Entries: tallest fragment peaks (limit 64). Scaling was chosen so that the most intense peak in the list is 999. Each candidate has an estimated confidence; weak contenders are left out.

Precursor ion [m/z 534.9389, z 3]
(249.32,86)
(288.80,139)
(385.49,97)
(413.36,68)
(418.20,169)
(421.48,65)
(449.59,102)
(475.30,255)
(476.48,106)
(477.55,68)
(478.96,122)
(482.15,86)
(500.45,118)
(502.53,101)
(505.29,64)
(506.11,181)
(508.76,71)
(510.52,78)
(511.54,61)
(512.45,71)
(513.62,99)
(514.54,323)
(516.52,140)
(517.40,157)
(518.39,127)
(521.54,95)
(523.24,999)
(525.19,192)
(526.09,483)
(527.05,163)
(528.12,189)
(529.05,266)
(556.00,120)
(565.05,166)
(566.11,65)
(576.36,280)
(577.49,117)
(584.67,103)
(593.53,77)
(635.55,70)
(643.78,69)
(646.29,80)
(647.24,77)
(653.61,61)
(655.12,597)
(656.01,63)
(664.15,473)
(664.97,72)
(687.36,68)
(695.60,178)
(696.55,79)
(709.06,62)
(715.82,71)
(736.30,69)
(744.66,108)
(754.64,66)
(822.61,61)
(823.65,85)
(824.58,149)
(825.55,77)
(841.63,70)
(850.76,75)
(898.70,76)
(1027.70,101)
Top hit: YILHINSGETGGWR (0.99)
Precursor mass error: -0.1 ppm
Intensity explained: 38%
Bond coverage: 6 of 13
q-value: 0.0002
Peak assignments: 288.80 [y5^2], 418.20 [y3], 421.48 [b7^2], 475.30 [y4], 476.48 [y4 iso1], 482.15 [y9^2], 514.54 [b9^2], 529.05 [prec-H2O^3], 556.00 [b10-H2O^2], 565.05 [b10^2], 576.36 [y5], 577.49 [y5 iso1], 593.53 [b11^2], 655.12 [y12-H2O^2], 664.15 [y12^2], 687.36 [y6-H2O], 841.63 [b7], 1027.70 [b9]

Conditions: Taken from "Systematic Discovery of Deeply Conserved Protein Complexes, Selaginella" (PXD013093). Organism: Selaginella moellendorffii. The protein sample was treated with trypsin for digestion. Instrument for these spectra: Orbitrap Fusion Lumos. The fragment scans are low resolution (about ±0.5 m/z).